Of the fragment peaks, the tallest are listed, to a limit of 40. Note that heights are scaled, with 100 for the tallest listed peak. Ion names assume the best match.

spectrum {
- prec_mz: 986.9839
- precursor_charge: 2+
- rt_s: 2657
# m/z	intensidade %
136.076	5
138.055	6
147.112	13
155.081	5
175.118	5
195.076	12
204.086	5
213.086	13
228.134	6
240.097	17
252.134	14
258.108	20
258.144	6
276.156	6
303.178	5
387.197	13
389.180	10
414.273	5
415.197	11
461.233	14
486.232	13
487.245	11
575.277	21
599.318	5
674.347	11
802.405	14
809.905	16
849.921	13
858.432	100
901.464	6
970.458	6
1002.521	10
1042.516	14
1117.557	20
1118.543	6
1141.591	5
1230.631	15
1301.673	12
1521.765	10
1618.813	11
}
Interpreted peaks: 147.11 = y1+, 276.16 = y2+, 461.23 = y4+, 575.28 = y5+, 674.35 = y6+, 802.41 = y7+, 901.46 = y8+, 1002.52 = y9+, 1117.56 = y10+, 1230.63 = y11+, 1301.67 = y12+, 1521.77 = y14+, 1618.81 = y15+, 809.91 = y15++, 858.43 = y16++, 258.11 = b2+, 258.14 = y2-H2O+, 849.92 = y16-NH3++, 240.10 = b2-H2O+, 155.08 = int(PG), 228.13 = int(VQ), 252.13 = int(PPG), 389.18 = int(PGYA), 415.20 = int(PPGY), 486.23 = int(PPGYA), 599.32 = int(PPGYAI), 136.08 = imm. Y
Peptide: EQPPGYAIDTVQVNGQEK, 99%
Modifications: none
Chemical formula: C85H133N23O31
Error: -0.3 ppm
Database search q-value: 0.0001
Protein: Mitochondrial Rho GTPase 2 (RHOT2, Q8IXI1)
Location: 448-465
Measured neutral mass: 1971.953 Da
Residues the ladder does not order: E1-Q2, G5-Y6, G15-Q16

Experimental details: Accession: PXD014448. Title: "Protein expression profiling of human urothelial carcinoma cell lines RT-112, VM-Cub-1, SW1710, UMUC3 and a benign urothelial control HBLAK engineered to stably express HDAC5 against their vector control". The specimen is from Homo sapiens. Recorded for this sample: strain: HBLAK; material: cultured cells; genotype: empty vector control; health: benign urothelial; medium: CnT-Prime epithelial culture medium. Protease used: trypsin. Fragmentation was carried out by HCD, with Q Exactive as the instrument.